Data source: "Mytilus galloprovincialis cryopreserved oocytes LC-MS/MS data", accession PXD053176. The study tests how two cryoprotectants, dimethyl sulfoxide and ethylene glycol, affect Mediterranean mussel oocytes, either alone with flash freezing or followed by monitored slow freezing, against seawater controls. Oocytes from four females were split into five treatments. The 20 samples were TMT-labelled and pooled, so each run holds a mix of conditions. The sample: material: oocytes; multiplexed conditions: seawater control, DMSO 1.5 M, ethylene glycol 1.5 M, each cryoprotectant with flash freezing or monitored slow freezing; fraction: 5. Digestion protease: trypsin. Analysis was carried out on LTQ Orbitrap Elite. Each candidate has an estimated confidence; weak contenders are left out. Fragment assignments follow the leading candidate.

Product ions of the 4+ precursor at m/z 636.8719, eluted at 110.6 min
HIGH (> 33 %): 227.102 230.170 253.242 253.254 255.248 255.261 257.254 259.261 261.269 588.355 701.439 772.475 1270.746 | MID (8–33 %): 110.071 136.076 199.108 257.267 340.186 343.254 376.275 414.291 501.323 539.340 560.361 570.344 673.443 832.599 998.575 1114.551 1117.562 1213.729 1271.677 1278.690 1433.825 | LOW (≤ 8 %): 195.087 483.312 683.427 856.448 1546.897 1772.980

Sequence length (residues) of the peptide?
The peptide has 17 residues.

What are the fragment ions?
y1 +K(+229.16) at 376.275, y3 +VK(+229.16) at 832.599, y6 +HED at 1213.729, y7 +G at 1270.746, y8 +Y at 1433.825, y9 +I at 1546.897, y11 +PE at 1772.980, b1 +(+229.16)-L at 343.254, b2 +A at 414.291, b3 +S at 501.323, b4 +S at 588.355, b5 +I at 701.439, b6 +A at 772.475, b8 +PE at 998.575, b3-H2O at 483.312, b4-H2O at 570.344, b5-H2O at 683.427, a4 at 560.361, a5 at 673.443, int(GH) at 195.087, int(PE-CO) at 199.108, int(PE) at 227.102, int(PEI) at 340.186, immonium H at 110.071, immonium Y at 136.076, tag ion at 230.170

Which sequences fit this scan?
* (+229.16)-LASSIAPEIYGHEDVK(+229.16)K(+229.16) | 99%